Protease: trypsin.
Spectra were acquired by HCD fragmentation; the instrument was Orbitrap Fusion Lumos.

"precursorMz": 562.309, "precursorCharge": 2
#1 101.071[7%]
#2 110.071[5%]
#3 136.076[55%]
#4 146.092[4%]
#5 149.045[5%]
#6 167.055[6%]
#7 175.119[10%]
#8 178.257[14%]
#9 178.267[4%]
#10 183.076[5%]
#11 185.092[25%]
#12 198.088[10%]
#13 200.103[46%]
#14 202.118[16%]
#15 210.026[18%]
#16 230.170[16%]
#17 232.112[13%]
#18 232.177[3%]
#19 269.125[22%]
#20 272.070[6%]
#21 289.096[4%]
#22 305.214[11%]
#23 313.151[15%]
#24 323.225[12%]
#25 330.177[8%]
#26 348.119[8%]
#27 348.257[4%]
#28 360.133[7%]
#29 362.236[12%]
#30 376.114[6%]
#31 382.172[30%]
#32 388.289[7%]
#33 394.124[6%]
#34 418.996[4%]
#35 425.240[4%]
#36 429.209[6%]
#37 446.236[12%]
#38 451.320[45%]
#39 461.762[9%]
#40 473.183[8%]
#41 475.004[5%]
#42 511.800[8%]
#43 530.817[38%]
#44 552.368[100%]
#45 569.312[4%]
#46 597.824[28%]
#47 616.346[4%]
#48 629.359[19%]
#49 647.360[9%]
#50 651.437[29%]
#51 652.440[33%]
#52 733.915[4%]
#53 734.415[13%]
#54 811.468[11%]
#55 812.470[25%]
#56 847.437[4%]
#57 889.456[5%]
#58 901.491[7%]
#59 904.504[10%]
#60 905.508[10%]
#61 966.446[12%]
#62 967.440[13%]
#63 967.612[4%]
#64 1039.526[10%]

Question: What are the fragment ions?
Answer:
m/z 101.071: Q immonium
m/z 185.092: b2
m/z 305.214: cleaved tag
m/z 313.151: b3
m/z 360.133: AQC(cam) internal
m/z 451.320: y1
m/z 473.183: b4
m/z 552.368: y2
m/z 651.437: y3
m/z 811.468: y4

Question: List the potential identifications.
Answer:
- (ac)-AAQC(cam)VTK(tmtpro) - almost certain

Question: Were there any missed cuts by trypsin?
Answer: Missed cleavages: none.

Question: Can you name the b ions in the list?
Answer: b2, b3 and b4.

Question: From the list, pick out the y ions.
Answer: y1, y2, y3 and y4.